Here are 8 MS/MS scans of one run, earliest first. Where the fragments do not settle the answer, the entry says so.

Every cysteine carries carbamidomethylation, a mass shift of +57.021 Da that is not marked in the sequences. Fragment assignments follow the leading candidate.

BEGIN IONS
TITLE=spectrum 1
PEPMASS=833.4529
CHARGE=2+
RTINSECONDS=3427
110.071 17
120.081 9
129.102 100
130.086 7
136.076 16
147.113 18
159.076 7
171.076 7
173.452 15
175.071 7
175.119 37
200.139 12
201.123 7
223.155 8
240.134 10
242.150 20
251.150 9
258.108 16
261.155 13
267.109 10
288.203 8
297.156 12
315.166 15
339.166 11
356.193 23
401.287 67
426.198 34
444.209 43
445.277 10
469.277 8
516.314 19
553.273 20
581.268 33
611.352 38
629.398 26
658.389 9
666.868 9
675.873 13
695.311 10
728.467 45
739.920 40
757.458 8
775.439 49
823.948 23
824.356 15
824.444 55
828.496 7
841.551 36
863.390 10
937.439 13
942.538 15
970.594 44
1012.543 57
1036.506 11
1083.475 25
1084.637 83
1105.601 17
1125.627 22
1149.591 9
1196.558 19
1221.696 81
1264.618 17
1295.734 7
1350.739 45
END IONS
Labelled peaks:
175.119	y1 +R
288.203	y2 +L
401.287	y3 +I
516.314	y4 +D
629.398	y5 +L
728.467	y6 +V
841.551	y7 +I
970.594	y8 +E
1084.637	y9 +N
1221.696	y10 +H
611.352	y10^2+
1350.739	y11 +E
675.873	y11^2+
739.920	y12^2+ +K
775.439	y13^2+ +A
315.166	b3 +DAK
444.209	b4 +E
581.268	b5 +H
695.311	b6 +N
824.356	b7 +E
937.439	b8 +I
1036.506	b9 +V
1149.591	b10 +L
1264.618	b11 +D
666.868	y11-18^2+
297.156	b3-18
426.198	b4-18
159.076	a2
553.273	a5
823.948	prec-18^2+
824.444	prec-17^2+
200.139	int(AK)
267.109	int(EH)
110.071	immonium H
Best match: DAKEHNEIVLDILR via the M+1 peak (50%); DAKEHNEIVLDLLR via the M+1 peak (50%)
Leucine and isoleucine cannot be told apart here.

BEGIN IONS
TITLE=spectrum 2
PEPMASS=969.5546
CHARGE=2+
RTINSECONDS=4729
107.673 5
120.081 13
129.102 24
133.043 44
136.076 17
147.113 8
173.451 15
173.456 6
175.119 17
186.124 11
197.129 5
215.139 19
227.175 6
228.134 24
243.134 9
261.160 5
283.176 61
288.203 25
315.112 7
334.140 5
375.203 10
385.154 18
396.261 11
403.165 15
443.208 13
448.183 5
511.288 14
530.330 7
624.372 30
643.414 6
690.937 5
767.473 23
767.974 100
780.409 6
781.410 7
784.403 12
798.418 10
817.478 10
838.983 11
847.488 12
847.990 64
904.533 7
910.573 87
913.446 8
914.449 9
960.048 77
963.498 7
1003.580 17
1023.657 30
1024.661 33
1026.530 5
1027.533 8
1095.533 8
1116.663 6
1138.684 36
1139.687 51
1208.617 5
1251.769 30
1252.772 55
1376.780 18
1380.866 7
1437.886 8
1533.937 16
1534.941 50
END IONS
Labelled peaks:
175.119	y1 +R
288.203	y2 +I
530.330	y4 +LE
643.414	y5 +I
910.573	y8 +PGL
1023.657	y9 +I
1138.684	y10 +D
1251.769	y11 +I
1533.937	y14 +PGK
767.473	y14^2+
847.488	y15^2+ +C
243.134	b2 +EI
403.165	b3 +C
798.418	b7
913.446	b8 +D
1026.530	b9 +I
385.154	b3-18
780.409	b7-18
215.139	a2
283.176	int(PGK)
315.112	int(CPG)
396.261	int(PGKI)
443.208	int(CPGK)
511.288	int(PGKID)
624.372	int(PGKIDI)
133.043	immonium C(cam)
767.974	y14^2+ iso1
781.410	b7-18 iso1
847.990	y15^2+ iso1
914.449	b8 iso1
1024.661	y9 iso1
1027.533	b9 iso1
1139.687	y10 iso1
1252.772	y11 iso1
1534.941	y14 iso1
Best match: EICPGKIDIPGLILEIR via the M+2 peak (99%)
Chemical formula: C87H150N22O25S
Calculated mass: 1935.0863 Da
Matched intensity: 72%
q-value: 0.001
Source protein: Oxidoreductase, YkgE/YkgF-like (SMUL_1318, A0AA86ALB8)

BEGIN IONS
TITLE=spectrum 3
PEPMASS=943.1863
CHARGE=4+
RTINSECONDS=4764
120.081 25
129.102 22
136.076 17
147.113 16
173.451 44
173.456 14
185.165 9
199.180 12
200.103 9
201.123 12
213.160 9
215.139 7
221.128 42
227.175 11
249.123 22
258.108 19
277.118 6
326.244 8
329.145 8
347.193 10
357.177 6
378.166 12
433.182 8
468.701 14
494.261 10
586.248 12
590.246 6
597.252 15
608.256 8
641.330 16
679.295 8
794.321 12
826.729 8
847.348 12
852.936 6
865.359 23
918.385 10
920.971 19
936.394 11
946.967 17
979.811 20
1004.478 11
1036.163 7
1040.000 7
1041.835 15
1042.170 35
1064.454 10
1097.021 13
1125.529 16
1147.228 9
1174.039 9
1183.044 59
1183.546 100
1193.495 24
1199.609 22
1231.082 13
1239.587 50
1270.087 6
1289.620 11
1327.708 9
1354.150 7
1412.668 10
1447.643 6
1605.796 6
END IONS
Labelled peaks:
147.113	y1 +K
347.193	y3 +AE
494.261	y4 +F
641.330	y5 +F
1199.609	y10
1327.708	y11 +K
1605.796	y13 +YD
852.936	y14^2+ +V
946.967	y16^2+ +GM
1004.478	y17^2+ +D
1040.000	y18^2+ +A
1097.021	y19^2+ +N
1125.529	y20^2+ +G
1183.044	y21^2+ +N(+0.98)
1239.587	y22^2+ +L
826.729	y22^3+
249.123	b2 +TF
378.166	b3 +E
608.256	b5 +TE
679.295	b6 +A
794.321	b7 +D
865.359	b8 +A
936.394	b9 +A
1064.454	b10 +Q
1193.495	b11 +E
129.102	y1-18
1174.039	y21-18^2+
1231.082	y22-17^2+
590.246	b5-18
847.348	b8-18
918.385	b9-18
221.128	a2
185.165	int(VL-28)
200.103	int(AQ)
213.160	int(VL)
258.108	int(QE)
277.118	int(FE)
329.145	int(AQE)
357.177	int(QEV)
120.081	immonium F
136.076	immonium Y
1183.546	y21^2+ iso1
Best match: TFETEADAAQEVLN(+0.98)GNADGMVYDKPYNAIFFAEK (90%)
Chemical formula: C168H245N39O58S
Calculated mass: 3768.7141 Da
Matched intensity: 71%
Source protein: Glutamine-binding periplasmic protein (SMUL_0182, A0AA86AJM3)

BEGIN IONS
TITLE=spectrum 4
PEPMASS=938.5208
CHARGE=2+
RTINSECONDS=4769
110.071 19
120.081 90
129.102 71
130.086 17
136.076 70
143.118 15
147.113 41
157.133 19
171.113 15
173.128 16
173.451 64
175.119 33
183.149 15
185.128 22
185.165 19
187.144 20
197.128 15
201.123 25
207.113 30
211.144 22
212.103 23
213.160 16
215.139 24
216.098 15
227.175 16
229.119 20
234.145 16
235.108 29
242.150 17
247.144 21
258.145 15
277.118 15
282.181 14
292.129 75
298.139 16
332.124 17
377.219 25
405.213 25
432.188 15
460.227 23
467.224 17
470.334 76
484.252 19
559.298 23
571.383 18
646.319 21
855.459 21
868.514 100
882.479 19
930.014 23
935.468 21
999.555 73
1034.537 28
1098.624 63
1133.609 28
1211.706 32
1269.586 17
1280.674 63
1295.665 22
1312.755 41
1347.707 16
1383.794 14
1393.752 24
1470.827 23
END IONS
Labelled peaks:
147.113	y1 +K
470.334	y4 +PLL
571.383	y5 +T
868.514	y8 +PEA
999.555	y9 +M
1098.624	y10 +V
1211.706	y11 +I
1312.755	y12 +T
1383.794	y13 +A
1470.827	y14 +S
235.108	b2 +SF
292.129	b3 +G
405.213	b4 +I
129.102	y1-18
130.086	y1-17
646.319	b7-18
207.113	a2
377.219	a4
143.118	int(GI-28)
171.113	int(GI)
173.128	int(IS-28)
183.149	int(PL-28)
185.165	int(IV-28)
187.144	int(TI-28)
197.128	int(TI-18)
201.123	int(IS)
211.144	int(PL)
213.160	int(IV)
215.139	int(TI)
227.175	int(LL)
258.145	int(GIS)
298.139	int(PEA)
120.081	immonium F
Best match: SFGISATIVMPEATPLLK via the M+1 peak (99%)
Chemical formula: C86H143N19O25S
Calculated mass: 1874.0223 Da
Matched intensity: 59%
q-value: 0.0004
Source protein: Threonine ammonia-lyase (tdcB, A0AA86ANU8)

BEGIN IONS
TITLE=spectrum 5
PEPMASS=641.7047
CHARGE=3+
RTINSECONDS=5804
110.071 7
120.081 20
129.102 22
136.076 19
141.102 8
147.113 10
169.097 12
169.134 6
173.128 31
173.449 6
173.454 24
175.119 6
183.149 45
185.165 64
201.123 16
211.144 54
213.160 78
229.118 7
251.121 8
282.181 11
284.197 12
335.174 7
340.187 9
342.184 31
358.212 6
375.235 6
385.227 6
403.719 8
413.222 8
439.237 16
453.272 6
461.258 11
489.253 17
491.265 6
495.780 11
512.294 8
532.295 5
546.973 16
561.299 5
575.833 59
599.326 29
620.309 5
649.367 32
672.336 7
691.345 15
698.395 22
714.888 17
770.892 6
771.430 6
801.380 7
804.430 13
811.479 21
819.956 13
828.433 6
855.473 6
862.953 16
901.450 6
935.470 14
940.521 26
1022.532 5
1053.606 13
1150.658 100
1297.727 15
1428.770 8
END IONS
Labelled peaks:
175.119	y1 +R
375.235	y3 +LS
512.294	y4 +H
599.326	y5 +S
698.395	y6 +V
811.479	y7 +I
940.521	y8 +E
1053.606	y9 +I
1150.658	y10 +P
575.833	y10^2+
1297.727	y11 +F
649.367	y11^2+
1428.770	y12 +M
714.888	y12^2+
771.430	y13^2+ +L
819.956	y14^2+ +P
546.973	y14^3+
855.473	y15^2+ +A
213.160	b2 +VL
284.197	b3 +A
358.212	y3-17
185.165	a2
141.102	int(AP-28)
169.097	int(AP)
173.128	int(LS-28)
183.149	int(PL-28)
201.123	int(LS)
211.144	int(PL)
282.181	int(LAP)
340.187	int(PIE)
342.184	int(PLM)
413.222	int(APLM)
453.272	int(PIEI)
489.253	int(PLMF)
110.071	immonium H
120.081	immonium F
Best match: VLAPLMFPIEIVSHLSR via the M+1 peak (99%)
Chemical formula: C90H148N22O22S
Calculated mass: 1921.0859 Da
Matched intensity: 75%
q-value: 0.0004
Source protein: ATP synthase subunit a (atpB, A0AA86ANE9)

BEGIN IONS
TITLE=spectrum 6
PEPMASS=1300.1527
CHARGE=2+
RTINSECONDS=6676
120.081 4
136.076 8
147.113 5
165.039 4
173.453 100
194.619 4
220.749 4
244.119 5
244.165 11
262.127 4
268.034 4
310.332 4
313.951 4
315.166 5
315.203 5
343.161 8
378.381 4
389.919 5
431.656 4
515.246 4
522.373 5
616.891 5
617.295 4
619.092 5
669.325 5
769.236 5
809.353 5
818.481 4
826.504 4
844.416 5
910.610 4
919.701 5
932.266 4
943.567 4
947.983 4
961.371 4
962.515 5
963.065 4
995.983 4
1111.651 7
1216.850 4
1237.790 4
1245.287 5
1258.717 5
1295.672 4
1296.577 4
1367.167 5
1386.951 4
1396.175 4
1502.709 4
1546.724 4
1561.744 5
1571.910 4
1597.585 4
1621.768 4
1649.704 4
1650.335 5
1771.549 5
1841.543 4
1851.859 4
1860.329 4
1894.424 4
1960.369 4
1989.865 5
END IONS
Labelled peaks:
147.113	y1 +K
244.165	y2 +P
315.203	y3 +A
826.504	y8
315.166	b3 +NSL
515.246	b5 +EA
809.353	b7 +MY
120.081	immonium F
136.076	immonium Y
Best match: NSLEAMYSQMSVFN(+0.98)GILDIAVAPK (45%); NSLEAMYSQMSVFNGILDIAVAPK via the M+1 peak (35%)
The extra dalton could be deamidation or an isotope peak.

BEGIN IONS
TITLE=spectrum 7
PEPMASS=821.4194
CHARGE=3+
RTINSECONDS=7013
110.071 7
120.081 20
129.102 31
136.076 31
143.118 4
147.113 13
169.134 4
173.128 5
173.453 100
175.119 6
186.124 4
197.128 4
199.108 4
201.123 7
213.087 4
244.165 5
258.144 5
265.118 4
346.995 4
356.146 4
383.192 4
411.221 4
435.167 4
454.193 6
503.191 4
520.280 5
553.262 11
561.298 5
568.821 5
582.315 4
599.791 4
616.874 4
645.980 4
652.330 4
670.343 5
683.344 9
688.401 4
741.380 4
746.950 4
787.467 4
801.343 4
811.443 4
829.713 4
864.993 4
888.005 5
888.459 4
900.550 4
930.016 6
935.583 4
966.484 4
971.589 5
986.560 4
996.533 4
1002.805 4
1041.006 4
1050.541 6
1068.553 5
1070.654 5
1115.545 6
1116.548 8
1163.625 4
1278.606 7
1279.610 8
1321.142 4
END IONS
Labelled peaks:
147.113	y1 +K
520.280	y4 +MIE
683.344	y5 +Y
1115.545	y9
1278.606	y10 +Y
1068.553	b10
129.102	y1-18
258.144	y2-18
411.221	b7-18^2+
1050.541	b10-18
1163.625	b11-18
582.315	b11-18^2+
120.081	immonium F
136.076	immonium Y
1116.548	y9 iso1
1279.610	y10 iso1
Best match: KFPFATFAGTIYGDFIYMIEK via the M+3 peak (90%)
Chemical formula: C121H171N23O30S
Calculated mass: 2458.2283 Da
Matched intensity: 35%
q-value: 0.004
Source protein: Pyrrolo-quinoline quinone repeat domain-containing protein (SMUL_0761, A0AA86DZ35)

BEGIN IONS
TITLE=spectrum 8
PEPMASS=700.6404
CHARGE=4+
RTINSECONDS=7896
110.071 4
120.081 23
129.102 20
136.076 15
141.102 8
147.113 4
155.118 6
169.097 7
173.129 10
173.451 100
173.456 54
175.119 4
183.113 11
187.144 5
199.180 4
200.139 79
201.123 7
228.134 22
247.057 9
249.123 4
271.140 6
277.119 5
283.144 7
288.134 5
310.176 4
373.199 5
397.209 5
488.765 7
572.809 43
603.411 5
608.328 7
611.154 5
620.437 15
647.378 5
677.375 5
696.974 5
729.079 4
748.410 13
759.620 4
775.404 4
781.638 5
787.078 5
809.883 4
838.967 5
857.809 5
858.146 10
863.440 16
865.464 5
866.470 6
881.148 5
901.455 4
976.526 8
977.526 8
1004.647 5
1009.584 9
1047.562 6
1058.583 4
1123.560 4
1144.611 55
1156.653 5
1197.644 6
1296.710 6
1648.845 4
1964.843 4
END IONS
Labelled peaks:
147.113	y1 +K
677.375	y5
748.410	y6 +A
863.440	y7 +D
976.526	y8 +L
488.765	y8^2+
1047.562	y9 +A
1144.611	y10 +P
572.809	y10^2+
857.809	y23^3+
228.134	b2 +NI
129.102	y1-18
310.176	b3-17
200.139	a2
141.102	int(PA-28)
169.097	int(PA)
271.140	int(VGN)
397.209	int(PALD)
110.071	immonium H
120.081	immonium F
136.076	immonium Y
858.146	y23^3+ iso1
977.526	y8 iso1
Best match: NIVGNVLHYILFGTLPALDAYNRPK via the M+1 peak (90%)
Chemical formula: C131H204N34O34
Calculated mass: 2797.5279 Da
Matched intensity: 50%
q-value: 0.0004

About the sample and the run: The study covers Sulfurospirillum multivorans and Sulfurospirillum cavolei NBRC 109482. The peptides result from digestion with trypsin. Spectra from Orbitrap Fusion, fragmentation method HCD.